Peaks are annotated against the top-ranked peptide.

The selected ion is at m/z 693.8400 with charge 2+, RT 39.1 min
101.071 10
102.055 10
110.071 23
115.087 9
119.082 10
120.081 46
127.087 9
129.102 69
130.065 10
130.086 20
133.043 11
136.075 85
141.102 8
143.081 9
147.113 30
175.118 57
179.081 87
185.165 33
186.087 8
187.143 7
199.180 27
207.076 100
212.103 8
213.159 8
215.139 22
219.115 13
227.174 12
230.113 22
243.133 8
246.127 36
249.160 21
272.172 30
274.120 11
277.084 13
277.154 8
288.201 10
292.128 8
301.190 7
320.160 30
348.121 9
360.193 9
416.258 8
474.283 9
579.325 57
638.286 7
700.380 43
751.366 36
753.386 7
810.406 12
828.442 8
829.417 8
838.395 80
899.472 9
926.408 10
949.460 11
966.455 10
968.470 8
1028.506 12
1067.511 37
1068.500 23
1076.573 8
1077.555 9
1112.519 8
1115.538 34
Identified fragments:
- 207.076: b1
- 179.081: a1
- 136.075: immonium Y
- 838.395: y7
- 579.325: y4
- 175.118: y1
- 1067.511: y9
- 751.366: y6
- 320.160: b2
- 215.139: IT internal
- 230.113: TQ internal
- 288.201: y2
- 966.455: y8
- 101.071: immonium Q
- 416.258: y3
- 212.103: TQ-H2O internal
- 292.128: YQ internal
- 187.143: IT-CO internal
Hits:
  (carb)-YITQSGDYQLR (confidence 0.90)
Formula: C60H91N17O21
Precursor error: +5.7 ppm
Bond coverage: 9 of 10
Protein: AP-1 complex subunit mu-2 (AP1M2, Q9Y6Q5)
Location: 411-421
Organism: Homo sapiens

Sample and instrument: Organism: Homo sapiens. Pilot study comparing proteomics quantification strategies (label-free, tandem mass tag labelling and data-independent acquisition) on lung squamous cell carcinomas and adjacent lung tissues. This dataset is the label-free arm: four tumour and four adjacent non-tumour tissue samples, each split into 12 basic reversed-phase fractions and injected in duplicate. Experimental condition: material: lung tissue; clinical group: lung squamous cell carcinoma tumor; method: label-free LC-MS/MS, Q Exactive, basic reversed-phase fractionation; fraction: bRPLC fraction 11. Proteins were proteolysed with trypsin. Which fragmentation method? HCD.